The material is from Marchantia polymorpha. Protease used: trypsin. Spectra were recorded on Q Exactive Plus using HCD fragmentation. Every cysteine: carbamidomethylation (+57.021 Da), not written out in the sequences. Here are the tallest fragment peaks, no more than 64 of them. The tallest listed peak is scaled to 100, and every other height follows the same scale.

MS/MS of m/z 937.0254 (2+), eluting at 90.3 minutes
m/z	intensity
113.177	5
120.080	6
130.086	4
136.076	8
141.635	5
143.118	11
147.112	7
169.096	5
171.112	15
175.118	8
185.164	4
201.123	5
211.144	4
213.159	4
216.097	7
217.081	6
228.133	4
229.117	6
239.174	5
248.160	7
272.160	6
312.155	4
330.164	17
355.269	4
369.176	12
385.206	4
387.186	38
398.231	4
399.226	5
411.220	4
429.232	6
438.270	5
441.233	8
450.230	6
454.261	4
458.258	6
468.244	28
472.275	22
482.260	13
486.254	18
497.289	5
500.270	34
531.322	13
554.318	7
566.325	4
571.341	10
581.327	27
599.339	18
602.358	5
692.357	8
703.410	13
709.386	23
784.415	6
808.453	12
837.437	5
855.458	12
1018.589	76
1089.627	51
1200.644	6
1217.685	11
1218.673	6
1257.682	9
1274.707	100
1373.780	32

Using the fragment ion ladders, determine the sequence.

The precursor's neutral mass is 1872.036 Da, given m/z 937.0254 and charge 2+.

y ions in order from the C-terminus, measured from water plus a proton (19.018):
y1 147.112: +128.094 = K
y2 248.160: +101.048 = T
y3 411.220: +163.060 = Y
y4 468.244: +57.024 = G
y5 581.327: +113.083 = L/I
y6 709.386: +128.059 = Q
y7 808.453: +99.067 = V
y9 1018.589: +210.136 = perhaps L/I + P (order unknown)
y10 1089.627: +71.038 = A
y11 1217.685: +128.058 = Q
y12 1274.707: +57.022 = G
y13 1373.780: +99.073 = V
Last y ion to whole peptide (MH+): 499.26 = a stretch that the mass alone does not identify

Reading from the N-terminal end, the b series starts at a proton (1.007):
b2 171.112: +170.105 = perhaps A + V, or G + L/I (order unknown)
b3 272.160: +101.048 = T
b4 387.186: +115.026 = D
b5 500.270: +113.084 = L/I
b6 599.339: +99.069 = V
b8 784.415: +185.076 = perhaps A + N, or G + Q (order unknown)
b9 855.458: +71.043 = A

Putting the steps together: <gap 170.105>TDLVGQA<gap 210.136>VQLGYTK. This is not a full sequence. L = Leu or Ile.

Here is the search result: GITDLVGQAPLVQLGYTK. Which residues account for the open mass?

The gap of 170.105 is GI, calculated 170.106.
The gap of 210.136 is PL, calculated 210.137.
Calculated mass 1872.036 Da; observed 1872.036 Da.

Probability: 0.99
Fragment matches: 1274.707: y12 | 1018.589: y9 | 1089.627: y10 | 387.186: b4 | 500.270: b5 | 1373.780: y13 | 468.244: y4 | 581.327: y5 | 709.386: y6 | 472.275: a5 | 599.339: b6 | 330.164: int(ITD) | 171.112: b2 | 482.260: b5-18 | 855.458: b9 | 369.176: b4-18 | 808.453: y7 | 1217.685: y11 | 143.118: a2 | 571.341: a6 | 1257.682: y12-17 | 136.076: Y immonium | 692.357: y6-17 | 248.160: y2 | 147.112: y1 | 229.117: int(DL) | 217.081: int(TD) | 272.160: b3 | 784.415: b8 | 450.230: y4-18 | 429.232: int(TDLV) | 837.437: b9-18 | 201.123: int(DL-28) | 438.270: int(PLVQ) | 169.096: int(AP) | 213.159: int(LV) | 228.133: int(VQ) | 130.086: y1-17 | 185.164: int(LV-28) | 411.220: y3 | 211.144: int(PL) | 312.155: int(ITD-18) | 385.206: int(DLVG)